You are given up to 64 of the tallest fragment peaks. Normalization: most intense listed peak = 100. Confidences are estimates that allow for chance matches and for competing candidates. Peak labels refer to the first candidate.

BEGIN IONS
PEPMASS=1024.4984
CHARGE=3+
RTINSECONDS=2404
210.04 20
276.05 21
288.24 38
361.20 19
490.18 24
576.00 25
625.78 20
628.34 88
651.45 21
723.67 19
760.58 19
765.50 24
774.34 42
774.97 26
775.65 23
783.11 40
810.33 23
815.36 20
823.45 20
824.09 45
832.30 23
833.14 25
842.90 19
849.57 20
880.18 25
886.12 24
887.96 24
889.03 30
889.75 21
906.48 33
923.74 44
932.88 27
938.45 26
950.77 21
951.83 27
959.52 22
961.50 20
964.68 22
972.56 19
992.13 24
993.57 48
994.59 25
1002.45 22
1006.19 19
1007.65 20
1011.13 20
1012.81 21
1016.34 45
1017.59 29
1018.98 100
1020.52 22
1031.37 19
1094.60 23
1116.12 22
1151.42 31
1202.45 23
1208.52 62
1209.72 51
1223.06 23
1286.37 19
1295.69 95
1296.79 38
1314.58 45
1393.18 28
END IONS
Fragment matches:
276.05: b_2
361.20: y_3
490.18: b_4
628.34: y_6
775.65: y_7
783.11: b_13²⁺
823.45: b_14-H2O²⁺
832.30: b_14²⁺
880.18: b_15-H2O²⁺
906.48: y_8
923.74: b_16-H2O²⁺
932.88: b_16²⁺ or y_26³⁺
993.57: y_9
994.59: y_9 M+1
1002.45: b_8
1094.60: y_10
1151.42: y_11
1208.52: y_12
1209.72: y_12 M+1
1223.06: b_22²⁺
1295.69: y_13
1296.79: y_13 M+1
Ranked matches:
#1 C[+57.0215]DVDIRKDLYANTVLSGGTSMFPGIADR: 99%
Modifications: carbamidomethylation on C1
Mass error: -3.9 ppm
Bond coverage: 14 of 27
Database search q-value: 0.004
Source protein: Actin (act-5, O45815)
Species: Caenorhabditis elegans
Precursor neutral mass: 3070.473 Da
Stretches of unproven order: C1-D2, V3-D4, I5-D8, L9-T13, P23-I25, A26-R28

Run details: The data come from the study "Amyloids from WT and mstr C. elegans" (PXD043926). Sample: Caenorhabditis elegans. Experimental condition: strain: N2; genotype: wild type; material: whole worms; time: young adult; extract: amyloid enrichment (water-recovered, NaCl-precipitated insoluble fraction). Digestion of the proteins employed trypsin. Fragmentation was carried out by HCD, with Orbitrap Fusion Lumos as the instrument. Low-resolution MS/MS; allow 0.5 m/z on fragment masses.